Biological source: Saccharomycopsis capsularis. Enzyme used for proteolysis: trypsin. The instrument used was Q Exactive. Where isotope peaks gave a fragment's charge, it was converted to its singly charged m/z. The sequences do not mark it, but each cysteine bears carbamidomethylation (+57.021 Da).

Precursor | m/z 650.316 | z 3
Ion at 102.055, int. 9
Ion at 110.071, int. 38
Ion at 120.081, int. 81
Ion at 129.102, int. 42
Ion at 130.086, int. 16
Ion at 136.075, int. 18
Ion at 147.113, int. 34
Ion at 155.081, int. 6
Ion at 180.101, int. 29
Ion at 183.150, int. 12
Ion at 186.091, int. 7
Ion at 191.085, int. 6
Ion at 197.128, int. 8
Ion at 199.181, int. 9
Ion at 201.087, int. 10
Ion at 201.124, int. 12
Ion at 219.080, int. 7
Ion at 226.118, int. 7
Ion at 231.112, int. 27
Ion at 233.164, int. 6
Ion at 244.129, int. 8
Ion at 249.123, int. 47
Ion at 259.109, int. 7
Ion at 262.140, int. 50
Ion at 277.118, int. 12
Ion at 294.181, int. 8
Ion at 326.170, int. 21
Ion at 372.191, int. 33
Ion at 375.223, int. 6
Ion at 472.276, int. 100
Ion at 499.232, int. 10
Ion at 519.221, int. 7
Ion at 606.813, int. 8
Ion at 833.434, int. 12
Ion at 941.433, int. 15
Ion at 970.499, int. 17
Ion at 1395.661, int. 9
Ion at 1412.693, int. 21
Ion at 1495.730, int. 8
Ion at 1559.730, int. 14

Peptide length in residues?
Residues: 16.

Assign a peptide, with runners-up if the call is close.
EFLM(ox)AEIEHFVDPLDK
ID confidence: 99%

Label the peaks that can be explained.
| m/z | ion |
|---|---|
| 472.28 | y4 |
| 120.08 | Imm-F |
| 262.14 | y2 |
| 249.12 | a2 |
| 129.10 | y1-18 |
| 110.07 | Imm-H |
| 147.11 | y1 |
| 372.19 | b3-18 |
| 1412.69 | y12 |
| 326.17 | int. DPL |
| 970.50 | y8 |
| 130.09 | y1-17 |
| 1559.73 | y13 |
| 277.12 | b2 |
| 833.43 | y7 |
| 499.23 | int. HFVD |
| 201.09 | int. AE |
| 102.06 | a1 |
| 1395.66 | y12-17 |
| 606.81 | y10^2 |
| 244.13 | y2-18 |
| 1495.73 | y13-64 |
| 219.08 | int. M(ox)A |
| 259.11 | b2-18 |
| 519.22 | b4-18 |
| 191.09 | int. M(ox)A-28 |
| 375.22 | y3 |

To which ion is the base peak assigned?
m/z 472.276 corresponds to y4, i.e. the last 4 residues (PLDK), charge 1+.

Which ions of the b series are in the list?
b2.